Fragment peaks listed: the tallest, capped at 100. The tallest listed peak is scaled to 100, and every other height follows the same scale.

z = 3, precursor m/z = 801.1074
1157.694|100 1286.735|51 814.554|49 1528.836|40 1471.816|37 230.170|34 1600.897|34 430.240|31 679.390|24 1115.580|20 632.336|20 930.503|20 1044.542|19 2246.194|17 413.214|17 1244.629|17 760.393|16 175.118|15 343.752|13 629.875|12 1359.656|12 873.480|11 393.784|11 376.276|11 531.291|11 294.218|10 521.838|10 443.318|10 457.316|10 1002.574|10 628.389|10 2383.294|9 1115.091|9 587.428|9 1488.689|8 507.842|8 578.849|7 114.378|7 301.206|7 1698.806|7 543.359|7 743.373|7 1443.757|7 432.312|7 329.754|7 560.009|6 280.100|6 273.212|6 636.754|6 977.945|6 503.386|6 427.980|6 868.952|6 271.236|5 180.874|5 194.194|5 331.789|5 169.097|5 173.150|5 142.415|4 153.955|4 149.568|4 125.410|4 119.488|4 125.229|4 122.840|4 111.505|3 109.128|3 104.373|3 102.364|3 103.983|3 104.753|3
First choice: [+229.1629]-K[+229.1629]VQVEDEANGLQTTPASR (99%)
Theoretical neutral mass: 2400.3014 Da
Precursor error: -0.4 ppm
Matched intensity: 67%
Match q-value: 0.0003
From protein: CAP-Gly domain containing linker protein 1 (CLIP1, A0A8C0PT17)
Measured neutral mass: 2400.300 Da
Order taken from the database: P15-S17
Peak annotations: b6 (1157.69) | b7 (1286.74) | b3 (814.55) | b10 (1528.84) | b9 (1471.82) | tag ion (230.17) | y4 (430.24) | b8^2+ (679.39) | y11 (1115.58) | y6 (632.34) | y9 (930.50) | y10 (1044.54) | y4-NH3 (413.21) | y12 (1244.63) | y7 (760.39) | y1 (175.12) | b2^2+ (343.75) | y13 (1359.66) | y8 (873.48) | y5 (531.29) | b1^2+ (294.22) | b5^2+ (521.84) | b4^2+ (457.32) | b1 (587.43) | y14 (1488.69) | y16-NH3 (1698.81) | y7-NH3 (743.37) | internal PA (169.10)

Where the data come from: Sample organism: Canis lupus familiaris. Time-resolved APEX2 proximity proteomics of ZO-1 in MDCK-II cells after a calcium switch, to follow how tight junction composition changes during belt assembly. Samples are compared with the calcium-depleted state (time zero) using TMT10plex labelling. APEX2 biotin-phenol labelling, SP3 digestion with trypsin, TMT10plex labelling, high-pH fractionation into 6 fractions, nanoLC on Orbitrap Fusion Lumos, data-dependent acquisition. Sample details: strain: MDCK-II. The proteins had been digested by trypsin. Mass spectrometer: Orbitrap Fusion Lumos.